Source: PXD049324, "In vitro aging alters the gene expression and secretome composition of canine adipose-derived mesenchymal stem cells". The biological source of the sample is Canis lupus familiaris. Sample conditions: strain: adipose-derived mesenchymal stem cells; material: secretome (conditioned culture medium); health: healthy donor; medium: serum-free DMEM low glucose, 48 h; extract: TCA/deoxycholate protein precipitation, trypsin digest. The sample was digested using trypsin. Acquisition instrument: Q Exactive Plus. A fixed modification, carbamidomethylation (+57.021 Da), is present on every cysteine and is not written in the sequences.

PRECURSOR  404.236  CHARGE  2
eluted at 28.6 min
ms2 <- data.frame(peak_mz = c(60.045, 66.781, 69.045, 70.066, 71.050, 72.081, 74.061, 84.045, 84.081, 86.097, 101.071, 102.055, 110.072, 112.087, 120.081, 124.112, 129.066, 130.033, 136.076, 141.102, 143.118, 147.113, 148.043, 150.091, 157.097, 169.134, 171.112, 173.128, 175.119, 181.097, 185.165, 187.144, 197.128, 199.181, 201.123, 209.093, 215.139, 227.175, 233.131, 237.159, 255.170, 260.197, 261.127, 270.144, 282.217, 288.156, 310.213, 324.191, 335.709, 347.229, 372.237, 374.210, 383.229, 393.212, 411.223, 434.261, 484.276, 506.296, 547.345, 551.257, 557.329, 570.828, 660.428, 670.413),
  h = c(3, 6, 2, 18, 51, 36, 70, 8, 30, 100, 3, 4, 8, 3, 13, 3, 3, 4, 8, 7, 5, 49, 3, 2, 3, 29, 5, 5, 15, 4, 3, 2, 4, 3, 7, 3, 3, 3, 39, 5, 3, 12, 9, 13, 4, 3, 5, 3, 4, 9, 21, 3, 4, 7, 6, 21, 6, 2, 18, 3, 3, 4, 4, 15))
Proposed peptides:
* M(ox)LLSSIK	99%
Modifications: oxidation on M1
Calculated mass: 806.4572 Da
Intensity explained: 46%
Backbone bonds with an ion: 6 of 6
Order not shown by the fragments: none
Peak labels:
mz,ion
86.097,imm. L/I
147.113,y1
233.131,a2
84.081,imm. K-NH3
372.237,parent-CH4SO^2
434.261,y4
547.345,y5
270.144,LSS-H2O internal
260.197,y2
347.229,y3
261.127,b2
484.276,b5-CH4SO
310.213,b3-CH4SO
197.128,b2-CH4SO
660.428,y6
374.210,b3
288.156,LSS internal
60.045,imm. S